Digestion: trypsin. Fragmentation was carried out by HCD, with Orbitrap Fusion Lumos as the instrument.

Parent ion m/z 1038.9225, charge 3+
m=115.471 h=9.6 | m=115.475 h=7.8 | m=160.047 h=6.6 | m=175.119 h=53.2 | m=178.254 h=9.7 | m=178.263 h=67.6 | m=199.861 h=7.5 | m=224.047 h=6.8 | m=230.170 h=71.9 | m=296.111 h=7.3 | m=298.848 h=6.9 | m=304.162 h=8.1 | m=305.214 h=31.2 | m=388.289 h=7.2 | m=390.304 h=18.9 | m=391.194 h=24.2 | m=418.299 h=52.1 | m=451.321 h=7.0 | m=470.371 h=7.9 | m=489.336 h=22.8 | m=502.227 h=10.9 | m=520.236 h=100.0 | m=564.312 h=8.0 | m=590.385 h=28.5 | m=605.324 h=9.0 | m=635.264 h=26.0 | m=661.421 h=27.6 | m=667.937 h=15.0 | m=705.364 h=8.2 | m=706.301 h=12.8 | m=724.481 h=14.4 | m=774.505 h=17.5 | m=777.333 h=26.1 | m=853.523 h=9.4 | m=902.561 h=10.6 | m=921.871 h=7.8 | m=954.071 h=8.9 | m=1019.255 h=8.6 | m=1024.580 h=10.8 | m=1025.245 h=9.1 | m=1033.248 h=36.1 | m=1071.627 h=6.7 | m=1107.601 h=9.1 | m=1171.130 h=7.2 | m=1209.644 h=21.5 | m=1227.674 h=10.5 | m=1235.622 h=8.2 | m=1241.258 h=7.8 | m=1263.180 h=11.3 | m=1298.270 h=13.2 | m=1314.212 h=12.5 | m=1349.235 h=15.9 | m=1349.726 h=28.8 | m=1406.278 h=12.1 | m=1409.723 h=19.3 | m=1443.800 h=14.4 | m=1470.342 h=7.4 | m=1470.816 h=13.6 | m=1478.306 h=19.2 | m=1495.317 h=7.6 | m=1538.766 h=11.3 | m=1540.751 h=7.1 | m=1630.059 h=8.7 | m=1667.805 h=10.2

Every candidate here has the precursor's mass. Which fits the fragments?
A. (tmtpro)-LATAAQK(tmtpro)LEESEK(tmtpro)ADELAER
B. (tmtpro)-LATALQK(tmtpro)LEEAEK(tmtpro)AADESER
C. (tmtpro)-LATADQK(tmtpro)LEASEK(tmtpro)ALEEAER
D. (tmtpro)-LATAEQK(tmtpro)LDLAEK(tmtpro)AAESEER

B. Compare the matched b and y ions: 11 for A, 28 for B, 11 for C and 13 for D.

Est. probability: 99%
Matched peaks: y4 at 520.236, y1 at 175.119, b1 at 418.299, precursor-NH3+++ at 1033.248, tag ion at 305.214, y19++ M+1 at 1349.726, b3 at 590.385, b4 at 661.421, y7 at 777.333, y5 at 635.264, y3 at 391.194, b2 at 489.336, y8 at 1209.644, y10 at 1409.723, a1 at 390.304, b5 at 774.505, y19++ at 1349.235, b7++ at 667.937, b8++ at 724.481, b19++ at 1470.816, b16++ at 1298.270, y6 at 706.301, y11 at 1538.766, y17++ at 1263.180, y4-H2O at 502.227, b6 at 902.561, y16++ at 1227.674, y12 at 1667.805, b10++ at 853.523, y8++ at 605.324, y10++ at 705.364, y2 at 304.162, y15++ at 1171.130